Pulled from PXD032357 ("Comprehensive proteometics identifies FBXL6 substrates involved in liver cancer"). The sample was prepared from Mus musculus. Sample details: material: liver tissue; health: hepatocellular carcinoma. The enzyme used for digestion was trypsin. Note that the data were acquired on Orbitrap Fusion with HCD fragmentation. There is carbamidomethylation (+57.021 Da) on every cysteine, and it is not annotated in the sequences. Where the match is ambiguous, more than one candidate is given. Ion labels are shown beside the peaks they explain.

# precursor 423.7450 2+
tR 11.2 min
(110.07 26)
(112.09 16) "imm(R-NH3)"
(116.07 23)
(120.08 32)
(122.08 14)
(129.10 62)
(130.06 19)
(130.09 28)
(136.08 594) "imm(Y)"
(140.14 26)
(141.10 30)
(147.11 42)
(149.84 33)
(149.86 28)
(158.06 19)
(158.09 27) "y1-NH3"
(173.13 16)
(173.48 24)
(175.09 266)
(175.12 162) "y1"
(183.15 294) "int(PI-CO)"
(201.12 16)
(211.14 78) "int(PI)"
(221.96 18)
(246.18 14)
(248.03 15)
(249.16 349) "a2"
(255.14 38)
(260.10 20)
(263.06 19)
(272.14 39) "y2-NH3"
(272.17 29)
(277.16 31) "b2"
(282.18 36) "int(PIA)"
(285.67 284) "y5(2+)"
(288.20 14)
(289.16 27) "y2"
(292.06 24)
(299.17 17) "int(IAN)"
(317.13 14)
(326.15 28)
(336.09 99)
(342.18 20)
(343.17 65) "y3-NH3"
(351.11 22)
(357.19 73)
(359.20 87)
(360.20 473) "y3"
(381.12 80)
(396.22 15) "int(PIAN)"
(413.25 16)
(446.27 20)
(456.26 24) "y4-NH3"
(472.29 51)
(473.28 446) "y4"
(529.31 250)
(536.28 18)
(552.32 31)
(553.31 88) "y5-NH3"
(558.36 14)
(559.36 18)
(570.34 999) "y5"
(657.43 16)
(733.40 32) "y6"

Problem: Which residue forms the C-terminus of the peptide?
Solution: Arginine, written R.

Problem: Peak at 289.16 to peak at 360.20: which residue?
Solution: The residue matching the gap of 71.04 is alanine (A), residue mass 71.04.

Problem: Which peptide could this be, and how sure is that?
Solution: LYPIANR
Conf.: 99%